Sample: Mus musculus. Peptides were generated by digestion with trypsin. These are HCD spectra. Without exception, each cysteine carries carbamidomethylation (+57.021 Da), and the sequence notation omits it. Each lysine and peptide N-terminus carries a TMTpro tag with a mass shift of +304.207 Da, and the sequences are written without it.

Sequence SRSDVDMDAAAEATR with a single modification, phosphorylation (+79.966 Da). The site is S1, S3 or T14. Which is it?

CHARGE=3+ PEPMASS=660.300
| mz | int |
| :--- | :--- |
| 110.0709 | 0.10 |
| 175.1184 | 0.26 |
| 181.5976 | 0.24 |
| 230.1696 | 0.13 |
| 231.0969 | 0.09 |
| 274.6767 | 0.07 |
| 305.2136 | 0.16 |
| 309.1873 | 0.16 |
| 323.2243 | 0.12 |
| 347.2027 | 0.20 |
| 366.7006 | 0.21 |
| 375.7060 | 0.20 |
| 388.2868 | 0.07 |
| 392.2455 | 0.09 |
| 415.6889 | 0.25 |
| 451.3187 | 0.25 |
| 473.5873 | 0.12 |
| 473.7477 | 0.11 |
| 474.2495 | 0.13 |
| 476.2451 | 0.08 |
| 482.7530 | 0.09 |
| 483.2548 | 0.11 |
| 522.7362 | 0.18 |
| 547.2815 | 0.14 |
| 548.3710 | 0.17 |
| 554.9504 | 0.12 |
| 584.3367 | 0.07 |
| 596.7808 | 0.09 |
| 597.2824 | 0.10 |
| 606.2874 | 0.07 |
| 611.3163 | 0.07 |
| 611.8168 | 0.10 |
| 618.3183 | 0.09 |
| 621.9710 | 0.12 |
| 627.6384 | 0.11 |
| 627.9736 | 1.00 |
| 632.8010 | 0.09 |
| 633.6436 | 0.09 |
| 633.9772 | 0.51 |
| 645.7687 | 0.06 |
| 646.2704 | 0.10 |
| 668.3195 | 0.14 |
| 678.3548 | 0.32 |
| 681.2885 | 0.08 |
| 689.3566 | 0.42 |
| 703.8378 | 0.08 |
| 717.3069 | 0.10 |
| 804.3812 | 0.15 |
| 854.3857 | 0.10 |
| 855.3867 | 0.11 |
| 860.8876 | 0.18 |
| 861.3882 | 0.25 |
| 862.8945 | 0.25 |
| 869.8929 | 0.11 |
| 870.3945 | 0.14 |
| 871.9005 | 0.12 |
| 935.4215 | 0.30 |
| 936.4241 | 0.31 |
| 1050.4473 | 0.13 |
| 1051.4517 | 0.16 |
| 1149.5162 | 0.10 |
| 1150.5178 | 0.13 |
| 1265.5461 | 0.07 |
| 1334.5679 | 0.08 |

The answer is S3, corresponding to SRS[Phospho]DVDMDAAAEATR. The assignment to S3 agrees with b2^2 at 274.6767 and b1 at 392.2455, while the assignment to S1 does not. b4^2 at 415.6889, y7 at 689.3566 and y9 at 935.4215: consistent with S3, not with T14.

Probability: 0.98
Matched peaks:
175.1184 y1
274.6767 b2^2
305.2136 intact tag
309.1873 b3-H3PO4^2
347.2027 y3
366.7006 b4-H3PO4^2
392.2455 b1
415.6889 b4^2
473.7477 b6-H3PO4^2
474.2495 b6-H3PO4^2 iso1
476.2451 y4
522.7362 b6^2
547.2815 y5
596.7808 b8-H3PO4^2
597.2824 b8-H3PO4^2 iso1
618.3183 y6
627.6384 p-H3PO4^3
645.7687 b8^2
681.2885 b9^2
689.3566 y7
804.3812 y8
935.4215 y9
936.4241 y9 iso1
1050.4473 y10
1051.4517 y10 iso1
1149.5162 y11
1150.5178 y11 iso1